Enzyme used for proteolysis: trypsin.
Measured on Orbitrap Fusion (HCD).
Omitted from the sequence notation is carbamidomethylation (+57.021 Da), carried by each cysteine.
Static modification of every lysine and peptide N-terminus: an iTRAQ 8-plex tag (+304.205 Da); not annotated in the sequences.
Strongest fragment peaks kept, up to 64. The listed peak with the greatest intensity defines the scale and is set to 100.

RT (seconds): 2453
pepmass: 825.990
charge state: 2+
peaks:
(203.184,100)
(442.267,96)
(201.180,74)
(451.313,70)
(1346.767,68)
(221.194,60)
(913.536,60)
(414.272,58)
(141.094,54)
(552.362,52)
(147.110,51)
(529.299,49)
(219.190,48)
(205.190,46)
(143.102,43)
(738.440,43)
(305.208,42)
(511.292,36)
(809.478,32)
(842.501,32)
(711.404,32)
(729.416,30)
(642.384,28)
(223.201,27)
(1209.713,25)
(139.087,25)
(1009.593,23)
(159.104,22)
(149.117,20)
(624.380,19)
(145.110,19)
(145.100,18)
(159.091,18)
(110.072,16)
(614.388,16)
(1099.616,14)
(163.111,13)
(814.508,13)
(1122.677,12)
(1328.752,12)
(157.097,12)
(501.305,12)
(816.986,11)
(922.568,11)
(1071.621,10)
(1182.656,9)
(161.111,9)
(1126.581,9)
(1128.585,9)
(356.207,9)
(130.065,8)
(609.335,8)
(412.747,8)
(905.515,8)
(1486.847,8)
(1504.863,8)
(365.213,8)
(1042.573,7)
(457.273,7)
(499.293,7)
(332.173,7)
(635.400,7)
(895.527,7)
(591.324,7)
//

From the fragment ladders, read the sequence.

Precursor m/z 825.990, charge 2+, neutral mass 1649.965 Da.

The y series goes from the C-terminus, and its starting value is water plus a proton (19.018):
y1 451.313: +432.295 = K(+304.21)
y2 552.362: +101.049 = T
y3 738.440: +186.078 = W
y4 809.478: +71.038 = A
y5 922.568: +113.090 = L/I
y6 1009.593: +87.025 = S
y7 1122.677: +113.084 = L/I
y8 1209.713: +87.036 = S
Step from the final y ion to the whole peptide (MH+): 441.26 = H with the terminal +304.21

b series, N-terminal residue first, counted from a proton (1.007):
b1 442.267: +441.260 = H with the terminal +304.21
b2 529.299: +87.032 = S
b3 642.384: +113.085 = L/I
b4 729.416: +87.032 = S
b5 842.501: +113.085 = L/I
b6 913.536: +71.035 = A
b7 1099.616: +186.080 = W
Going from the last b ion to the whole peptide (MH+ minus water): 533.35 = perhaps K(+304.21) + T (order unknown)

It matches HSISLAWTK, which is 1649.971 Da by calculation. Note that the steps do not separate L from I.

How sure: very high, 99%
Interpreted peaks: {"b1": 442.267, "y1": 451.313, "b6": 913.536, "a1": 414.272, "y2": 552.362, "b2": 529.299, "y3": 738.440, "b2-H2O": 511.292, "y4": 809.478, "b5": 842.501, "b4-H2O": 711.404, "b4": 729.416, "b3": 642.384, "y8": 1209.713, "y6": 1009.593, "b3-H2O": 624.380, "W immonium": 159.091, "H immonium": 110.072, "a3": 614.388, "b7": 1099.616, "a5": 814.508, "y7": 1122.677, "a2": 501.305, "precursor-H2O++": 816.986, "y5": 922.568, "a7": 1071.621, "b8-H2O": 1182.656, "b4-H2O++": 356.207, "b5-H2O++": 412.747, "b4++": 365.213, "b6++": 457.273, "b6-H2O": 895.527}